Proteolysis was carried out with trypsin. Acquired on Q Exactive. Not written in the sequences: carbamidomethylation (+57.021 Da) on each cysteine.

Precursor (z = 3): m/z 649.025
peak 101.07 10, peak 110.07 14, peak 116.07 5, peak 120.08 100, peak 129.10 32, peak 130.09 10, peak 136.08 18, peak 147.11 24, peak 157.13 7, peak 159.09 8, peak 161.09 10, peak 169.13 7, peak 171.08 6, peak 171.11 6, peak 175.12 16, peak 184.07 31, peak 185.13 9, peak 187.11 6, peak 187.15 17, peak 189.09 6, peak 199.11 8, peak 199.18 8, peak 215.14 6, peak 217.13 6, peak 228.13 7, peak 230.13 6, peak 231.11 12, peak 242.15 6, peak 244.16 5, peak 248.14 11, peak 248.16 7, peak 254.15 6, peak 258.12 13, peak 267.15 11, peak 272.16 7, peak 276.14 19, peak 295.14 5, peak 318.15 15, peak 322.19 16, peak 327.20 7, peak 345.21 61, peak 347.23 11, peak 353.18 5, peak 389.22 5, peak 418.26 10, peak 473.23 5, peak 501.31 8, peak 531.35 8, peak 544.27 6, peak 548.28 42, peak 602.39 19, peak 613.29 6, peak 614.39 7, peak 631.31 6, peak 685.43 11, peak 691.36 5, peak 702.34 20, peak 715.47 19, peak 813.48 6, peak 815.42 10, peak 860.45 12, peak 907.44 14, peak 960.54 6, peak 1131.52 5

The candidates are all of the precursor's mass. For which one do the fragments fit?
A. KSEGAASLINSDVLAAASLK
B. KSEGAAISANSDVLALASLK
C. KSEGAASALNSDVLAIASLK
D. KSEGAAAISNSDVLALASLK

C: KSEGAASALNSDVLAIASLK.

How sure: high
Fragment annotation:
129.10	y1-18
130.09	y1-17
147.11	y1
199.11	b2-17
254.15	int(SAL-18)
272.16	int(SAL)
347.23	y3
418.26	y4
473.23	b5
531.35	y5
544.27	b6
602.39	y6
613.29	b7-18
631.31	b7
702.34	b8
715.47	y7
815.42	b9
1131.52	b12